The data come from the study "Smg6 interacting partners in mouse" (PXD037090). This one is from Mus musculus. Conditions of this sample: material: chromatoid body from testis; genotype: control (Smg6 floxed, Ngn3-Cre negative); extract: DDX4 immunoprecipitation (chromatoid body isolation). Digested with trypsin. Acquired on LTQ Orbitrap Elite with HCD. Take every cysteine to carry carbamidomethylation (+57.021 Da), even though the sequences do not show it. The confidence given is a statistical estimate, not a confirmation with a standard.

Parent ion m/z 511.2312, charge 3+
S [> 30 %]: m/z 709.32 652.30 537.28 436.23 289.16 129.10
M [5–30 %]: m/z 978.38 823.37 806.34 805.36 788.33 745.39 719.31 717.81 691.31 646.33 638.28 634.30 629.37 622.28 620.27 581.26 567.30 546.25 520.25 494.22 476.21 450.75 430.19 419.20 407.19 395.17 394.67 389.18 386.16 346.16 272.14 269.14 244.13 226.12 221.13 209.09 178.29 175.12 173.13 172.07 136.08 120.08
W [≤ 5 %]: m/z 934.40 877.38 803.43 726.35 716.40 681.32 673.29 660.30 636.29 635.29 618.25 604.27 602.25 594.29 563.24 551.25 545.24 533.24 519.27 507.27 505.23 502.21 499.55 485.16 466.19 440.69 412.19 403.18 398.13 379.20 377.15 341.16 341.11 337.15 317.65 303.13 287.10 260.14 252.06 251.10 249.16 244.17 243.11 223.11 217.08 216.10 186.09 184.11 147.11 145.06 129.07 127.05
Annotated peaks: 175.12 = y1; 289.16 = y2; 436.23 = y3; 537.28 = y4; 269.14 = y4++; 652.30 = y5; 476.21 = y9++; 563.24 = y11++; 430.19 = y12+++; 244.13 = b2; 407.19 = b3; 494.22 = b4; 581.26 = b5; 638.28 = b6; 709.32 = b7; 823.37 = b8; 412.19 = b8++; 440.69 = b9++; 272.14 = y2-NH3; 419.20 = y3-NH3; 519.27 = y4-H2O; 520.25 = y4-NH3; 260.14 = y4-H2O++; 634.30 = y5-H2O; 317.65 = y5-H2O++; 877.38 = y8-NH3; 934.40 = y9-NH3; 226.12 = b2-H2O; 389.18 = b3-H2O; 620.27 = b6-H2O; 978.38 = b10-NH3; 379.20 = a3; 681.32 = a7; 127.05 = int(SG-H2O); 129.07 = int(GA); 145.06 = int(SG); 172.07 = int(NG); 186.09 = int(AN); 216.10 = int(SGA); 217.08 = int(DT); 223.11 = int(YS-CO); 243.11 = int(GAN); 251.10 = int(YS); 287.10 = int(NGD); 303.13 = int(SSGA); 120.08 = imm. F; 136.08 = imm. Y
Suggested sequence: DKYSSGANGDTFNR, probability 99%
Chemical formula: C63H94N20O25 | Monoisotopic mass: 1530.6699 Da | Explained intensity: 67% | Protein match: ATP-dependent RNA helicase DDX4 (Ddx4, Q61496) | Protein's organism: Mus musculus | Precursor neutral mass: 1530.672 Da | Residues the ladder does not order: D1-K2